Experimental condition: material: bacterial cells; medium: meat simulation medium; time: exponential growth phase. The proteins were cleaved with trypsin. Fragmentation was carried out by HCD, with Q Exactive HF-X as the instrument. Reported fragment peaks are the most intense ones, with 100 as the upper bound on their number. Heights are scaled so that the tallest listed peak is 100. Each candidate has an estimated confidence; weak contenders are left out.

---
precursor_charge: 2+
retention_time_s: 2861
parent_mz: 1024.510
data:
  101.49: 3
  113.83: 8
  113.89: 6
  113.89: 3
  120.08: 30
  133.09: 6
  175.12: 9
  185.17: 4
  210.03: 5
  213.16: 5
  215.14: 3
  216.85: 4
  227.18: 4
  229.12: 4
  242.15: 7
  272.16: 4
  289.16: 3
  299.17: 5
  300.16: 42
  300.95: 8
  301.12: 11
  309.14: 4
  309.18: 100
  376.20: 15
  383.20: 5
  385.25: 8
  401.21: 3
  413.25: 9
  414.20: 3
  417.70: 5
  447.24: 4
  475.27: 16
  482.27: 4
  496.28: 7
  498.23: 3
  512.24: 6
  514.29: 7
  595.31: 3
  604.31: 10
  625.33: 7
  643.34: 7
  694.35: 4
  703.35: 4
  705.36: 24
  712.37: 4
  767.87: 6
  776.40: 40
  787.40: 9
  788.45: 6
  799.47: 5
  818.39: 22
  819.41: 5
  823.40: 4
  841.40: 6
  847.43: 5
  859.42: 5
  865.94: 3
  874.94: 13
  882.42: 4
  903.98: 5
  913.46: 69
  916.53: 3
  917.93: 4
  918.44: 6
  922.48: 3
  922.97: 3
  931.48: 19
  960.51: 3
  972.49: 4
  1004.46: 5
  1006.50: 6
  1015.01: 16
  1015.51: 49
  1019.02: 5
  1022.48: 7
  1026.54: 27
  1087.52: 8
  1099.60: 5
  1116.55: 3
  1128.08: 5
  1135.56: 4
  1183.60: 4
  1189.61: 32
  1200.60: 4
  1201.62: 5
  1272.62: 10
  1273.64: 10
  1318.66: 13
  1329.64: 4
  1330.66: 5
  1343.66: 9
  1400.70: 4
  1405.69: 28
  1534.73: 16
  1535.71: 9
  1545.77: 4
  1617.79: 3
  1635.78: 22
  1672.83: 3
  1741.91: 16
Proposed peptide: ADLLTESEYIHATEVSNR
Confidence: 0.99
Elemental formula: C87H138N24O33
Monoisotopic mass: 2046.9858 Da
Matched intensity: 60%
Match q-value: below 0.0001
Protein: Small ribosomal subunit biogenesis GTPase RsgA (rsgA, A0AB35FYI9)
Position in protein: 114-131
Protein's organism: Leuconostoc gelidum
Observed mass: 2047.005 Da
Peak annotations:
175.12  y1
215.14  int. LT
227.18  int. LL
229.12  int. DL
272.16  a3
289.16  y2
300.16  b3
376.20  y3
385.25  a4
401.21  int. ATEV
413.25  b4
475.27  y4
496.28  b5-18
514.29  b5
595.31  y10^2
604.31  y5
625.33  b6-18
643.34  b6
694.35  y12-18^2
703.35  y12^2
705.36  y6
767.87  y13^2
776.40  y7
818.39  y14^2
841.40  b8-18
859.42  b8
865.94  y15-18^2
874.94  y15^2
913.46  y8
922.48  y16-18^2
922.97  y16-17^2
931.48  y16^2
1004.46  b9-18
1015.51  precursor-18^2
1022.48  b9
1026.54  y9
1135.56  b10
1189.61  y10
1272.62  b11
1273.64  b11 M+1
1318.66  y11
1343.66  b12
1405.69  y12
1534.73  y13
1617.79  y14-18
1635.78  y14
1672.83  b15